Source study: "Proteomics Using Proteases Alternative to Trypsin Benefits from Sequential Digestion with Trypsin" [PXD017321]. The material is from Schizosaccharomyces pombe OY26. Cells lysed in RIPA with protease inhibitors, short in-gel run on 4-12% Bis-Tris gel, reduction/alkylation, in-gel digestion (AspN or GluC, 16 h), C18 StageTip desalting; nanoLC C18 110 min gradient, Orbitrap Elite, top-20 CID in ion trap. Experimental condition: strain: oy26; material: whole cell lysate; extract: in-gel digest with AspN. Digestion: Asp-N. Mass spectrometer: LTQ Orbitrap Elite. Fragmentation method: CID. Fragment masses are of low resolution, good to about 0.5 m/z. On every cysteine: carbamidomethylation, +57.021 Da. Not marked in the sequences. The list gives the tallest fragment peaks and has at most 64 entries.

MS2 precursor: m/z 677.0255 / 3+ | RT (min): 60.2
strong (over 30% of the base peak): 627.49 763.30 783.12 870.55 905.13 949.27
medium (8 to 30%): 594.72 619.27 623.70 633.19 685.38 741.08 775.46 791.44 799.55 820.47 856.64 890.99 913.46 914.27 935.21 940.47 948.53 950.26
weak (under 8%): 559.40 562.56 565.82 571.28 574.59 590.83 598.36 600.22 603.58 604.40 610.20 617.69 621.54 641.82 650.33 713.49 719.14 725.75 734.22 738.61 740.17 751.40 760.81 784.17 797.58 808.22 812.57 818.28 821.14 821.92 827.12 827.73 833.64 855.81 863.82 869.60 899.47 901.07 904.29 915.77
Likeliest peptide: DEMLQNRRKQLLNVSAN, 99%
PTMs: none | Elemental formula: C83H145N29O28S | Theoretical neutral mass: 2028.0535 Da | Matched intensity: 21% | Bonds covered: 4 of 16 | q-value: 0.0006 | Protein: Presequence protease, mitochondrial (cym1, O42908) | Order not fixed by the main ion series: D1-L12, V14-S15
Fragment annotation: [(763.30, "b_12++"), (820.47, "b_13++"), (913.46, "b_15++"), (949.27, "b_16++")]